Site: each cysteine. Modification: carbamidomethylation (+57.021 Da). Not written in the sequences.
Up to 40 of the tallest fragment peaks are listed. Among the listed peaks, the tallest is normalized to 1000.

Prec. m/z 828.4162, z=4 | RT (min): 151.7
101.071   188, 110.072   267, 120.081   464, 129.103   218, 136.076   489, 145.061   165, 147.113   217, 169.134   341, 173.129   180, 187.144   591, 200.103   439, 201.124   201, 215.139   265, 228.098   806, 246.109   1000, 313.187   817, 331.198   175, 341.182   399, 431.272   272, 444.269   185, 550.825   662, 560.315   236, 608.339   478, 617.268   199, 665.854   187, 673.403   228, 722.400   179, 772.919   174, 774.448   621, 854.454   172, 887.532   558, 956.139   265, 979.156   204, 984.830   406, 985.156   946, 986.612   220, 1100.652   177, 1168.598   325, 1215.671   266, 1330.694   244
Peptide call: SGTISSASFHPQQFQYTLDN[+0.9840]NVLTLEQRK (high)
Modified residues: deamidation on N20
Chemical formula: C145H224N40O49
Bonds covered: 16 of 28
Protein match: Phytanoyl-CoA dioxygenase, peroxisomal (PHYH, O14832)
Taxon: Homo sapiens
Observed mass: 3309.636 Da
Fragment ions: 101.071 (imm. Q) | 110.072 (imm. H) | 120.081 (imm. F) | 129.103 (y1-H2O) | 136.076 (imm. Y) | 145.061 (b2) | 147.113 (y1) | 173.129 (IS-CO internal) | 187.144 (TI-CO internal) | 201.124 (IS internal) | 215.139 (TI internal) | 228.098 (b3-H2O) | 246.109 (b3) | 341.182 (b4-H2O) | 431.272 (y3) | 444.269 (y7++) | 550.825 (y9++) | 560.315 (y4) | 608.339 (y10++) | 665.854 (y11++) | 673.403 (y5) | 722.400 (y12++) | 772.919 (y13++) | 774.448 (y6) | 854.454 (y14++) | 887.532 (y7) | 984.830 (y25+++) | 985.156 (y25+++ 13C) | 1100.652 (y9) | 1168.598 (y19++) | 1215.671 (y10) | 1330.694 (y11)

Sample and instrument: Organism(s): Homo sapiens. Sample conditions: method: Q Exactive, LC-MS/MS. The spectra were recorded with HCD fragmentation.